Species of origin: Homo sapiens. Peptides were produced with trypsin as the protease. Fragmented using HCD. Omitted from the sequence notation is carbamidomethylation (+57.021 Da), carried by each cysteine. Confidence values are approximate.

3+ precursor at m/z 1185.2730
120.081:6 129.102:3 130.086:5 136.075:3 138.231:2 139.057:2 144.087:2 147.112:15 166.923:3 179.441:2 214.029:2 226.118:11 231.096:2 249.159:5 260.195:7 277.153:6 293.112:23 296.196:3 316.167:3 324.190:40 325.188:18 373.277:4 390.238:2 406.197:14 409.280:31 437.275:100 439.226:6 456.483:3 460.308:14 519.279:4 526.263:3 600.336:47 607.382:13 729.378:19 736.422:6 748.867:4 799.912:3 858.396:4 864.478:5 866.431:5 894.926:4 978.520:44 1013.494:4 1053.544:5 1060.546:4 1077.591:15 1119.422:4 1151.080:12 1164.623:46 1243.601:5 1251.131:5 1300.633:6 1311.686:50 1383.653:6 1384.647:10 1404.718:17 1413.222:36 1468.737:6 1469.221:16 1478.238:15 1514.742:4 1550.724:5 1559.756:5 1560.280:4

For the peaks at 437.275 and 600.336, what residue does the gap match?
Measured gap 163.061 versus residue mass 163.063: a match to tyrosine (Y).

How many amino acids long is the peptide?
Residue count: 31.

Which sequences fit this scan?
[Gln->pyro-Glu]-QVLLYEPQVNSPKDFTEGTLFSVNQEFSLIK
Match confidence: 99%
Runners-up: none in contention

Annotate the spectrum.
* 147.112 = y(1)
* 260.195 = y(2)
* 373.277 = y(3)
* 460.308 = y(4)
* 607.382 = y(5)
* 736.422 = y(6)
* 864.478 = y(7)
* 978.520 = y(8)
* 1077.591 = y(9)
* 1164.623 = y(10)
* 1311.686 = y(11)
* 1251.131 = y(22)++
* 1413.222 = y(25)++
* 324.190 = b(3)
* 437.275 = b(4)
* 600.336 = b(5)
* 729.378 = b(6)
* 1053.544 = b(9)
* 129.102 = y(1)-H2O
* 130.086 = y(1)-NH3
* 1404.718 = y(25)-NH3++
* 1468.737 = y(26)-H2O++
* 1469.221 = y(26)-NH3++
* 296.196 = a(3)
* 409.280 = a(4)
* 226.118 = internal-PQ
* 231.096 = internal-TE
* 249.159 = internal-LY-CO
* 277.153 = internal-LY
* 293.112 = internal-YE
* 325.188 = internal-PQV
* 390.238 = internal-LLY
* 406.197 = internal-LYE
* 439.226 = internal-PQVN
* 519.279 = internal-LLYE
* 526.263 = internal-PQVNS
* 120.081 = F immonium
* 136.075 = Y immonium

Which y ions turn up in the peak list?
y1, y2, y3, y4, y5, y6, y7, y8, y9, y10, y11, y22 and y25.

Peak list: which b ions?
b3, b4, b5, b6 and b9.

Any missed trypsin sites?
1 (after K13).